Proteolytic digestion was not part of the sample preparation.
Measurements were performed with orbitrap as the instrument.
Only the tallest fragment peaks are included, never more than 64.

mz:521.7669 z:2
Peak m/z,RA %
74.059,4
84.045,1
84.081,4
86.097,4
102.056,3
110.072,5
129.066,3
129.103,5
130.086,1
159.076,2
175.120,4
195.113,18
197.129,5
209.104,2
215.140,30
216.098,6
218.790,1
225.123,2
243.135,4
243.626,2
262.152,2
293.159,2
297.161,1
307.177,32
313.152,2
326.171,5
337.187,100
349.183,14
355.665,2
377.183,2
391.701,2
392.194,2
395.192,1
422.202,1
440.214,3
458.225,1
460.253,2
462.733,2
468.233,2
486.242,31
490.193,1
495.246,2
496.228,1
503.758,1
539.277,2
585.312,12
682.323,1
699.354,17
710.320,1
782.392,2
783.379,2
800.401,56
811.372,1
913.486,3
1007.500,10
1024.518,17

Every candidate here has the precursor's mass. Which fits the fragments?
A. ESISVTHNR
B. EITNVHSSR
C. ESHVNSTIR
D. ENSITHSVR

Choice B, EITNVHSSR.

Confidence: almost certain
Fragment ions:
imm T: 74.059
imm E-H2O: 84.045
imm L/I: 86.097
a1: 102.056
imm H: 110.072
y1: 175.120
a2: 215.140
internal TN: 216.098
b2-H2O: 225.123
b2: 243.135
y4²⁺: 243.626
y2: 262.152
y5²⁺: 293.159
b3-H2O: 326.171
y3: 349.183
y7-H2O²⁺: 391.701
y7-NH3²⁺: 392.194
b4-H2O: 440.214
b4: 458.225
y4-H2O: 468.233
y4: 486.242
y5: 585.312
y6-NH3: 682.323
y6: 699.354
y7-H2O: 782.392
y7-NH3: 783.379
y7: 800.401
y8: 913.486